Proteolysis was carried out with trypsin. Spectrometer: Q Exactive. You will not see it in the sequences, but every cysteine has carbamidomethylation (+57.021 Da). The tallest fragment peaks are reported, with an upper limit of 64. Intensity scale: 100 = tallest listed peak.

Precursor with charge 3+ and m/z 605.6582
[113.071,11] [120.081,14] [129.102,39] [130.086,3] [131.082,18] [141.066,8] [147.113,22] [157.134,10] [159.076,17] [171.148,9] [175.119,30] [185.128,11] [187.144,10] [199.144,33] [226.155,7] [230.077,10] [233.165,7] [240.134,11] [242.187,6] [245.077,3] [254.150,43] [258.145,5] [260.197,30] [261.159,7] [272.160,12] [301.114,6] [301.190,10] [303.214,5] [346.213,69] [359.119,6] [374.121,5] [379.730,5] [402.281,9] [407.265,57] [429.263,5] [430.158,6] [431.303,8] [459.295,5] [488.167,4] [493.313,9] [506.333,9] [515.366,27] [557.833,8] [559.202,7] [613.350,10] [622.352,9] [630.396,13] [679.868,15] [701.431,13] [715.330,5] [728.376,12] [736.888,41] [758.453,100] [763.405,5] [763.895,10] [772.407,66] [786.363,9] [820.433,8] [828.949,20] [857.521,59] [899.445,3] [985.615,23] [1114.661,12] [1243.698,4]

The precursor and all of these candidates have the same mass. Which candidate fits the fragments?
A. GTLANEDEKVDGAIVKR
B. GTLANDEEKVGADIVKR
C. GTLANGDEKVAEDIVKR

GTLANDEEKVGADIVKR, option B. Per candidate, the matched b and y ions number 18 for A, 22 for B and 11 for C.

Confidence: 0.99
Peaks accounted for: 131.082: a2; 141.066: b2-18; 157.134: internal-LA-28; 159.076: b2; 175.119: y1; 185.128: internal-LA; 230.077: internal-ND; 240.134: internal-EK-18; 245.077: internal-DE; 254.150: b3-18; 258.145: internal-EK; 272.160: b3; 301.114: internal-AND; 303.214: y2; 359.119: internal-NDE; 374.121: internal-DEE; 379.730: y7^2; 402.281: y3; 429.263: y8^2; 430.158: internal-ANDE; 493.313: y9^2; 515.366: y4; 557.833: y10^2; 613.350: y11-18^2; 622.352: y11^2; 630.396: y5; 679.868: y12^2; 701.431: y6; 728.376: y13-17^2; 736.888: y13^2; 758.453: y7; 763.405: y14-18^2; 763.895: y14-17^2; 772.407: y14^2; 820.433: y15-17^2; 828.949: y15^2; 857.521: y8; 985.615: y9; 1114.661: y10; 1243.698: y11